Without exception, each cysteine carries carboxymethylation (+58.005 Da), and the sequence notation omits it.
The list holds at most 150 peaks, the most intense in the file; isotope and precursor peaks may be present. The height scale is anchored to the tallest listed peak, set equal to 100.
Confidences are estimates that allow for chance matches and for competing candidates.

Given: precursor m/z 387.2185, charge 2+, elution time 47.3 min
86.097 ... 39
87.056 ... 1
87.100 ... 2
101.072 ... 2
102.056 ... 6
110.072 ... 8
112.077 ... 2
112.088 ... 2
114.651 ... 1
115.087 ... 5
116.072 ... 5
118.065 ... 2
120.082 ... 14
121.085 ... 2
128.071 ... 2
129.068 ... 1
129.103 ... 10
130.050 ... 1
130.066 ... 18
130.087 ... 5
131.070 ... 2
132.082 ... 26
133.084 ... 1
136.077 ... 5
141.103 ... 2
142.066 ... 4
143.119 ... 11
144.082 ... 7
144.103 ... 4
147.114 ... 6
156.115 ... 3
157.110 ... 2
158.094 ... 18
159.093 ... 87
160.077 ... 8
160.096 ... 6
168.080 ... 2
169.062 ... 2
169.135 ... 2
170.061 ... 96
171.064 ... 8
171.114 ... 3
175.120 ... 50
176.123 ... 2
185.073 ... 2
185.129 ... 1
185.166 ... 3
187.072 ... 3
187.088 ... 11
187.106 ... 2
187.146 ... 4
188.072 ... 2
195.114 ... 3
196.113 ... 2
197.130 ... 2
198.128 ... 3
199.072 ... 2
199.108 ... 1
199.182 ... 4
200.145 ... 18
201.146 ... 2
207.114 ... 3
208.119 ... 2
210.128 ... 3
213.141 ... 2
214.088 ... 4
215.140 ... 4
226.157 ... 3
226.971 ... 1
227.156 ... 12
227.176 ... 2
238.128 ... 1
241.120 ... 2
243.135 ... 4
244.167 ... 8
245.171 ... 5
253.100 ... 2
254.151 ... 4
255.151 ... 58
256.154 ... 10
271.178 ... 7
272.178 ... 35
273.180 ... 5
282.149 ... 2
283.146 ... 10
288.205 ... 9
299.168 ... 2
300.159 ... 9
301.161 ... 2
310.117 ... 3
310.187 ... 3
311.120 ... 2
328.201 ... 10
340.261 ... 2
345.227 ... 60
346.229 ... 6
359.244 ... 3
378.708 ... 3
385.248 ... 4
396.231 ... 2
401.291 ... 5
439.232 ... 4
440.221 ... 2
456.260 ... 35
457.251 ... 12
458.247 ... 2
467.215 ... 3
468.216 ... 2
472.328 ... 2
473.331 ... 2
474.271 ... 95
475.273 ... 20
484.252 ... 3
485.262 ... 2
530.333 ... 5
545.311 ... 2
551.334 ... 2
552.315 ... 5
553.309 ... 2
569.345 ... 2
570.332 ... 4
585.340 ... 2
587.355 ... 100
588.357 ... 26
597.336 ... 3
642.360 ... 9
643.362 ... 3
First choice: (fo)-TGNKGLR
P(correct): 85%
Modified residues: formylation on the N-terminus
Calculated monoisotopic mass: 772.4192 Da
Precursor mass error: +4.3 ppm
Explained intensity: 30%
Cleavages seen: 6 of 6
Observed mass: 772.422 Da
Fragment ions:
ion	m/z
Imm-L/I	86.097
Imm-N	87.056
Imm-L/I isotope	87.100
a1	102.056
Imm-R-NH3	112.088
b1	130.050
y1-H2O	157.110
y1-NH3	158.094
b2-H2O	169.062
y1	175.120
y1 isotope	176.123
b2	187.072
y2-NH3	271.178
y2	288.205
b6^2	300.159
y3-NH3	328.201
y3	345.227
y3 isotope	346.229
precursor-NH3^2	378.708
y4	473.331
y5-NH3	570.332
y5	587.355
y5 isotope	588.357

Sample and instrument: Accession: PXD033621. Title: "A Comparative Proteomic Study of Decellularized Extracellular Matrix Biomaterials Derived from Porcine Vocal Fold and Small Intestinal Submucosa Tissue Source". Sampled organism(s): Sus scrofa. Sample details: material: vocal fold; treatment: decellularized. The proteins were cleaved with trypsin. Measurements were performed with Orbitrap Fusion as the instrument.